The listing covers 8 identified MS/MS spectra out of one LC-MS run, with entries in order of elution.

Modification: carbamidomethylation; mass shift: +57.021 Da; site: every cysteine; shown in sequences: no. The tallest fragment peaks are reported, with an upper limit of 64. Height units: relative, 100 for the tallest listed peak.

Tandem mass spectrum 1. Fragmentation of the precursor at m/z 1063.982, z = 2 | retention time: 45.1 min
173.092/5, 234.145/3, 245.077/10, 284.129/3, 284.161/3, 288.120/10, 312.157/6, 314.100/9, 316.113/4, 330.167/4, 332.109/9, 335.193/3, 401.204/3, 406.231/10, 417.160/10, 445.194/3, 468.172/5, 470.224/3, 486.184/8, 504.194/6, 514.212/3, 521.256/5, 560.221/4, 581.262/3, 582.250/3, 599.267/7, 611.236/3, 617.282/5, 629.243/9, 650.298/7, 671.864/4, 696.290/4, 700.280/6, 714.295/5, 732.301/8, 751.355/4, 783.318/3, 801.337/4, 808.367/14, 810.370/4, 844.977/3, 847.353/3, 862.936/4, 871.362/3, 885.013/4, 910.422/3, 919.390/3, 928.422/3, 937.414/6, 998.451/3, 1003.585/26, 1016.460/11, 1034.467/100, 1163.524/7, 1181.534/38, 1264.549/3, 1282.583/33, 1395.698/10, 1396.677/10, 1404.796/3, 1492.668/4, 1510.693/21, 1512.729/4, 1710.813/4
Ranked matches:
#1 TADESIDLTFPEGTEDATSK (99%)
Elemental formula: C89H139N21O39 | Protein match: Elongation factor Tu (FUG_LOCUS122190, A0A2H3HLZ4)
Interpreted peaks: 173.09 [b2], 234.15 [y2], 245.08 [int DE], 288.12 [b3], 312.16 [int ESI-H2O], 314.10 [int DES-H2O], 316.11 [int ADE], 330.17 [int ESI], 332.11 [int DES], 335.19 [y3], 406.23 [y4], 417.16 [b4], 445.19 [int DESI], 486.18 [b5-H2O], 504.19 [b5], 514.21 [int PEGTE], 521.26 [y5], 599.27 [b6-H2O], 617.28 [b6], 629.24 [int PEGTED], 650.30 [y6], 714.30 [b7-H2O], 732.30 [b7], 751.36 [y7], 808.37 [y8], 919.39 [y9-H2O], 928.42 [b9-H2O], 937.41 [y9], 1016.46 [y10-H2O], 1034.47 [y10], 1163.52 [y11-H2O], 1181.53 [y11], 1282.58 [y12], 1492.67 [y14-H2O], 1510.69 [y14], 1710.81 [y16]

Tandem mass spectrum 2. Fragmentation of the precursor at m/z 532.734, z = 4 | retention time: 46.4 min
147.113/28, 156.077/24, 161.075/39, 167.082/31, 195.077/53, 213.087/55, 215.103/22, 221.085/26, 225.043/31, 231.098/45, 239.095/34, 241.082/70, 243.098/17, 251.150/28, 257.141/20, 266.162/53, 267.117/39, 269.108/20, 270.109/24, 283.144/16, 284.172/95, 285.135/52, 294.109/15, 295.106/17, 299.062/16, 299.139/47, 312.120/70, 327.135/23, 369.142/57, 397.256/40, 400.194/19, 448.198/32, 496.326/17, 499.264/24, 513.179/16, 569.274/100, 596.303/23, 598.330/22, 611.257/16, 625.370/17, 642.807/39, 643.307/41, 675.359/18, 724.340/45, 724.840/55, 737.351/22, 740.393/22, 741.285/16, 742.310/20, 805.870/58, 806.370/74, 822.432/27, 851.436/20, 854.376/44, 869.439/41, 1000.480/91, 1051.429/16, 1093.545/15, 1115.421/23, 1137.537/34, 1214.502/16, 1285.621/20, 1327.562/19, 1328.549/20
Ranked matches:
#1 EEAGMYYFHMEDEVLHK (99%)
Elemental formula: C95H134N22O30S2 | Protein match: Protein BCP1 (BCP1, Q4HZK7)
Interpreted peaks: 147.11 [y1], 231.10 [a2], 241.08 [b2-H2O], 251.15 [int LH], 257.14 [int FH-CO], 266.16 [y2-H2O], 269.11 [int HM], 284.17 [y2], 285.14 [int FH], 299.14 [int YY-CO], 312.12 [b3-H2O], 327.14 [int YY], 369.14 [b4-H2O], 397.26 [y3], 448.20 [int YFH], 496.33 [y4], 513.18 [int HMED], 569.27 [y9²⁺], 625.37 [y5], 642.81 [y10²⁺], 643.31 [y10²⁺+i], 724.34 [y11²⁺], 724.84 [y11²⁺+i], 740.39 [y6], 805.87 [y12²⁺], 806.37 [y12²⁺+i], 851.44 [y7-H2O], 869.44 [y7], 1000.48 [y8], 1137.54 [y9]

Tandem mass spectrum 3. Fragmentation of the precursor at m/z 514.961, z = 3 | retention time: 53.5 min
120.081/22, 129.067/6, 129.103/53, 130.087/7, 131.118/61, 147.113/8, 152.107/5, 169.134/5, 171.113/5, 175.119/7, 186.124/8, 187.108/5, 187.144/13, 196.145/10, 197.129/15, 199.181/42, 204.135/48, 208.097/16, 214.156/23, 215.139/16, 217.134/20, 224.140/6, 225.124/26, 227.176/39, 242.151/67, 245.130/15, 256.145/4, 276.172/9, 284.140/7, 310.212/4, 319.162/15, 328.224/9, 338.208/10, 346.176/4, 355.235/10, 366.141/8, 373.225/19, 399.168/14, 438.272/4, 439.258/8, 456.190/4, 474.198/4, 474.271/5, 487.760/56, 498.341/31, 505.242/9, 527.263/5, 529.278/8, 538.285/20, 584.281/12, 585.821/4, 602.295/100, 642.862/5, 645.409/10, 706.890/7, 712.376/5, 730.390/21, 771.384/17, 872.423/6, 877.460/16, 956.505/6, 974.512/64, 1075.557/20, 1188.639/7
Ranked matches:
#1 LQILTPFKPWDGK (99%)
Elemental formula: C75H115N17O18
Interpreted peaks: 120.08 [immonium F], 129.10 [y1-H2O], 130.09 [y1-NH3], 147.11 [y1], 186.12 [y2-H2O], 187.11 [y2-NH3], 187.14 [int LT-CO], 197.13 [int LT-H2O], 199.18 [int IL-CO], 204.14 [y2], 214.16 [a2], 215.14 [int LT], 217.13 [int PF-CO], 224.14 [b2-H2O], 225.12 [b2-NH3], 227.18 [int IL], 242.15 [b2], 245.13 [int PF], 256.15 [int PW-CO], 276.17 [int FK], 284.14 [int PW], 310.21 [int ILT-H2O], 319.16 [y3], 328.22 [int ILT], 338.21 [b3-NH3], 346.18 [int TPF], 355.24 [b3], 373.23 [int PFK], 399.17 [int PWD], 456.19 [int PWDG], 474.27 [int TPFK], 487.76 [y8²⁺], 505.24 [y4], 527.26 [int KPWD], 529.28 [y9-H2O²⁺], 538.29 [y9²⁺], 584.28 [y5-H2O], 585.82 [y10-H2O²⁺], 602.30 [y5], 706.89 [y12-NH3²⁺], 712.38 [y6-H2O], 730.39 [y6], 771.38 [int PFKPWD], 877.46 [y7], 956.51 [y8-H2O], 974.51 [y8], 1075.56 [y9], 1188.64 [y10]

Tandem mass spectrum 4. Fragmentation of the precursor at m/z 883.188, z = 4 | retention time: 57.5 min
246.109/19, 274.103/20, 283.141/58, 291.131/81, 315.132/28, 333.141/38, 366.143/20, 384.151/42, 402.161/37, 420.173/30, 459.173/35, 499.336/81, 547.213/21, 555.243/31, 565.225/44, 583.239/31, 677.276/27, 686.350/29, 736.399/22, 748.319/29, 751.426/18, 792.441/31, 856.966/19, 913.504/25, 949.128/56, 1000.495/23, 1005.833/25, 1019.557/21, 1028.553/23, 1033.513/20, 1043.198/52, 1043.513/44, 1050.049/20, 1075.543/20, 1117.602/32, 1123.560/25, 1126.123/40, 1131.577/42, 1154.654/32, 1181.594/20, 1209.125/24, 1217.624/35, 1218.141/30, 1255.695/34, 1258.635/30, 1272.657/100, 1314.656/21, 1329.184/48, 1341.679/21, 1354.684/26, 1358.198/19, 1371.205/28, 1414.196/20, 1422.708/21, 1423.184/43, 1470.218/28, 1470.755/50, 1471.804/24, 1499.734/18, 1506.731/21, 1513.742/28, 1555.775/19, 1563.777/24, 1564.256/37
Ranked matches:
#1 DDLDFAAAEESDPVQTLELSQTGDLQEIPVKR (90%)
Elemental formula: C151H241N39O58
Interpreted peaks: 274.10 [int TGD], 402.16 [int QTGD], 459.17 [b4], 499.34 [y4], 677.28 [b6], 748.32 [b7], 792.44 [y14²⁺], 856.97 [y15²⁺], 913.50 [y16²⁺], 1019.56 [y18-NH3²⁺], 1117.60 [y20-NH3²⁺], 1126.12 [y20²⁺], 1154.65 [y10], 1218.14 [y22-H2O²⁺], 1255.70 [y11]

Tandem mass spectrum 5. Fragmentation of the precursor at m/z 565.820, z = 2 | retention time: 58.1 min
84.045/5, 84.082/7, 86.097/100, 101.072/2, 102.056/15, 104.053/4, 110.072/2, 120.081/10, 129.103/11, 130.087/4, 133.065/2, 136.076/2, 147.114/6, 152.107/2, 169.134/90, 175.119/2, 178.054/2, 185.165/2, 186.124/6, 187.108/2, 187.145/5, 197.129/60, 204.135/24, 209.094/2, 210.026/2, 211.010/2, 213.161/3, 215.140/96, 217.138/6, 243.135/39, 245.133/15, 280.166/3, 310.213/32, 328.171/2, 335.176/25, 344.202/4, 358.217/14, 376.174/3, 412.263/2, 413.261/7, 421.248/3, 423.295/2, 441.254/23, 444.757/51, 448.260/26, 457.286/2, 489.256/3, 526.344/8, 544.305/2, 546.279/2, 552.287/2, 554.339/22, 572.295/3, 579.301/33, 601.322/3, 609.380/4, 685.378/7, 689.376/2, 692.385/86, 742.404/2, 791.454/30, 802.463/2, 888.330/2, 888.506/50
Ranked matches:
#1 LEPVLMLMGK (99%)
Elemental formula: C51H91N11O13S2 | Protein match: 3-hydroxyisobutyrate dehydrogenase (FUG_LOCUS337097, A0A2H3HR42)
Interpreted peaks: 84.05 [immonium E-H2O], 84.08 [immonium K-NH3], 86.10 [immonium L/I], 102.06 [immonium E], 104.05 [immonium M], 129.10 [y1-H2O], 130.09 [y1-NH3], 147.11 [y1], 169.13 [int PV-CO], 185.17 [int VL-CO], 186.12 [y2-H2O], 187.11 [y2-NH3], 197.13 [int PV], 204.14 [y2], 213.16 [int VL], 215.14 [a2], 217.14 [int LM-CO], 243.14 [b2], 245.13 [int LM], 310.21 [int PVL], 335.18 [y3], 344.20 [int VLM], 358.22 [int LML], 376.17 [int MLM], 421.25 [b4-H2O], 441.25 [int PVLM], 444.76 [y8²⁺], 448.26 [y4], 457.29 [int VLML], 489.26 [int LMLM], 554.34 [int PVLML], 579.30 [y5], 685.38 [int PVLMLM], 692.39 [y6], 791.45 [y7], 888.51 [y8]

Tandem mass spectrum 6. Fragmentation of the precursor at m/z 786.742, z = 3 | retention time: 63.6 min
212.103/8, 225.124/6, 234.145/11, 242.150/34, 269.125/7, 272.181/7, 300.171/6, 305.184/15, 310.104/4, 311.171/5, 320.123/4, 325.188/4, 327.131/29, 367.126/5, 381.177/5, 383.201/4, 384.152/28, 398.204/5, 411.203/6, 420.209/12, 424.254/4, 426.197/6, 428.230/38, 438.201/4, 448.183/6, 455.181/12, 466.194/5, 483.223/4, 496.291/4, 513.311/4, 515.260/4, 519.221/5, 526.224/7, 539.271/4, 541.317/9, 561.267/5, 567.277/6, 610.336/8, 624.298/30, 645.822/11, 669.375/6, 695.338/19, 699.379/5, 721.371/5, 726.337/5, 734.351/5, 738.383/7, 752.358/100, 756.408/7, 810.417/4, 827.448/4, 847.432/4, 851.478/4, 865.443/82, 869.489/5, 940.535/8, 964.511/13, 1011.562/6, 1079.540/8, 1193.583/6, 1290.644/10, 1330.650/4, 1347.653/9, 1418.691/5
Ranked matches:
#1 LQWIQSLAAGPNDVLGAGFDASK (99%)
Elemental formula: C106H164N28O33 | Protein match: D-isomer specific 2-hydroxyacid dehydrogenase NAD-binding domain-containing protein (FUG_LOCUS477726, A0A4E9EI53)
Interpreted peaks: 212.10 [int PN], 225.12 [b2-NH3], 234.15 [y2], 242.15 [b2], 269.13 [int GPN], 300.17 [int WI], 305.18 [y3], 320.12 [int GFD], 327.13 [int PND], 384.15 [int GPND], 411.20 [b3-NH3], 420.21 [y4], 426.20 [int PNDV], 428.23 [b3], 515.26 [int WIQS], 541.32 [b4], 567.28 [y5], 624.30 [y6], 645.82 [y13²⁺], 669.38 [b5], 695.34 [y7], 734.35 [y8-H2O], 752.36 [y8], 756.41 [b6], 847.43 [y9-H2O], 851.48 [b7-H2O], 865.44 [y9], 869.49 [b7], 940.54 [b8], 964.51 [y10], 1011.56 [b9], 1079.54 [y11], 1193.58 [y12], 1290.64 [y13], 1347.65 [y14], 1418.69 [y15]

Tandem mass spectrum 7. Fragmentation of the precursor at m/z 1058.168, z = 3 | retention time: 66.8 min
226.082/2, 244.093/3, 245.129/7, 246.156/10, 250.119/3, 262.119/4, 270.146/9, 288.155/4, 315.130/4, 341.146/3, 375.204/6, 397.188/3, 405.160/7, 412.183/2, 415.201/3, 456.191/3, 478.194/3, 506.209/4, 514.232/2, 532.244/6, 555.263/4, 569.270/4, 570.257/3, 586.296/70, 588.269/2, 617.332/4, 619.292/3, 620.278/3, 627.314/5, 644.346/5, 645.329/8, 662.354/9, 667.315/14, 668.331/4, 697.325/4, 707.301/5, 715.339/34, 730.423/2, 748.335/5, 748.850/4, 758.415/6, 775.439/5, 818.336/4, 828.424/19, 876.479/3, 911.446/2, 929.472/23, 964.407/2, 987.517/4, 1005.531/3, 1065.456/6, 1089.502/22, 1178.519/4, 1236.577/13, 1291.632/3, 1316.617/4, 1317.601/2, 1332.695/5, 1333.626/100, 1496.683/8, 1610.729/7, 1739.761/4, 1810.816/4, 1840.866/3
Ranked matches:
#1 SSLFNLLTEQSAAAENYPFCTIEPNEAR (99%)
Elemental formula: C138H210N36O48S | Protein match: Obg-like ATPase 1 (FUG_LOCUS452761, A0A2H3GIU2)
Interpreted peaks: 226.08 [int EN-H2O], 244.09 [int EN], 245.13 [y4²⁺], 246.16 [y2], 262.12 [int FN], 270.15 [b3-H2O], 288.16 [b3], 315.13 [int AEN], 341.15 [int EPN], 375.20 [y3], 405.16 [int PFC], 412.18 [int PNEA], 478.19 [int AENY], 506.21 [int PFCT], 532.24 [b5-NH3], 569.27 [y5-NH3], 586.30 [y5], 619.29 [int PFCTI], 644.35 [b6-H2O], 645.33 [b6-NH3], 662.35 [b6], 667.32 [y11²⁺], 697.33 [y6-H2O], 715.34 [y6], 748.34 [int PFCTIE], 748.85 [y12²⁺], 758.42 [b7-NH3], 775.44 [b7], 828.42 [y7], 876.48 [b8], 929.47 [y8], 987.52 [b9-H2O], 1005.53 [b9], 1089.50 [y9], 1236.58 [y10], 1333.63 [y11], 1496.68 [y12], 1610.73 [y13], 1739.76 [y14], 1810.82 [y15]

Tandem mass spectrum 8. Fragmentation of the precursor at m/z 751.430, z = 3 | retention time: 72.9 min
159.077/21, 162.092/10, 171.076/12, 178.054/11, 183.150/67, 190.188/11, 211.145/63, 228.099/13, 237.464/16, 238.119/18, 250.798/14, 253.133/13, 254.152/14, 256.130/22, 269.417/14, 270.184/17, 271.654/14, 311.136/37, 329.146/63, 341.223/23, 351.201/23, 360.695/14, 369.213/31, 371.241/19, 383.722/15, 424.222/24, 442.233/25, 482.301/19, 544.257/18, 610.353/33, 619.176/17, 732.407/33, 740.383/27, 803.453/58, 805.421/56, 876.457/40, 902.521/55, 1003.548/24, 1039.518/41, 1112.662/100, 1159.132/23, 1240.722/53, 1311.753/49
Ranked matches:
#1 ASSTIPASLIAGAPIVATEELLK (90%)
Elemental formula: C101H174N24O33 | Protein match: Glycosyl transferase family 1 domain-containing protein (FUG_LOCUS477436, A0A2H3H156)
Interpreted peaks: 159.08 [b2], 228.10 [b3-H2O], 238.12 [int PAS-H2O], 256.13 [int PAS], 329.15 [b4-H2O], 369.21 [int IPAS], 442.23 [b5-H2O], 482.30 [int PASLI], 732.41 [y6], 803.45 [y7], 902.52 [y8], 1112.66 [y10], 1240.72 [y12], 1311.75 [y13]

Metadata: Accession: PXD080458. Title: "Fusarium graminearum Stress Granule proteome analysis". The sample was sourced from Fusarium graminearum. Stress granule-enriched fraction separated by SDS-PAGE; bands excised and trypsin digested; EASY-nLC-1000 with PepMap C18, 90 min gradient; Q Exactive, positive mode, data-dependent top-10 HCD. Conditions of this sample: extract: stress granule-enriched fraction. Digestion enzyme: trypsin. Note that the instrument was Q Exactive.